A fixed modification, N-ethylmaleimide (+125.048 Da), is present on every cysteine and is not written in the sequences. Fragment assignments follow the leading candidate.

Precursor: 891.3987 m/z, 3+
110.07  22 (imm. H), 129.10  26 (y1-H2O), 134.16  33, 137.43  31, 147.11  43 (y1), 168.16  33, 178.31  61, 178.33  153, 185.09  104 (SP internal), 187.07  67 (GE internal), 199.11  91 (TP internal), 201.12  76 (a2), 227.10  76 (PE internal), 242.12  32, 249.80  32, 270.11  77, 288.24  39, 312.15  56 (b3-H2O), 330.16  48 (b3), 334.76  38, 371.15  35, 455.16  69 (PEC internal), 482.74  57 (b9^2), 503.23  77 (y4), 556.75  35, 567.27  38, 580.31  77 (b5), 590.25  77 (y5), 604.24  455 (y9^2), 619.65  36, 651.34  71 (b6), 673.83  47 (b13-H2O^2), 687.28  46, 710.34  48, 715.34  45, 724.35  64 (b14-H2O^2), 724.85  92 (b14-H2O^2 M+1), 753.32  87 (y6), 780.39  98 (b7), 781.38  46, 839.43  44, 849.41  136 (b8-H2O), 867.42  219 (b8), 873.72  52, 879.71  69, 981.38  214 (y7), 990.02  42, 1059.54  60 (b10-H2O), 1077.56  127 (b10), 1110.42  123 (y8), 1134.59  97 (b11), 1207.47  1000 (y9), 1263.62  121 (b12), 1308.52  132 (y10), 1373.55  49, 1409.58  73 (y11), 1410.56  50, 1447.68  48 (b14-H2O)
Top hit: EVTLHAESPLGETTPECYSCGAK
Confidence: 99%
Lower-ranked matches: nothing close
Modifications: only the fixed ones | Theoretical neutral mass: 2671.1782 Da | Bond coverage: 17 of 22 | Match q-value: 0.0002 | Order not fixed by the main ion series: E1-T3, L4-H5, C20-A22

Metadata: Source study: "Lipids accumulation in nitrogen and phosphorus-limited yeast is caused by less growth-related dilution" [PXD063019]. The study covers Yarrowia lipolytica and Rhodotorula toruloides. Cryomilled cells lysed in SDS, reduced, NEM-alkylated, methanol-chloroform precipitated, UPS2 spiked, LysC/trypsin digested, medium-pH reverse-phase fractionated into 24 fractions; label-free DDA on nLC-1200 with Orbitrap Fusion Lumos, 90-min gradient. Sample conditions: strain: IFO0880; material: cells; method: label-free data-dependent acquisition, Orbitrap Fusion Lumos. Protein digestion was performed with trypsin. These are HCD spectra.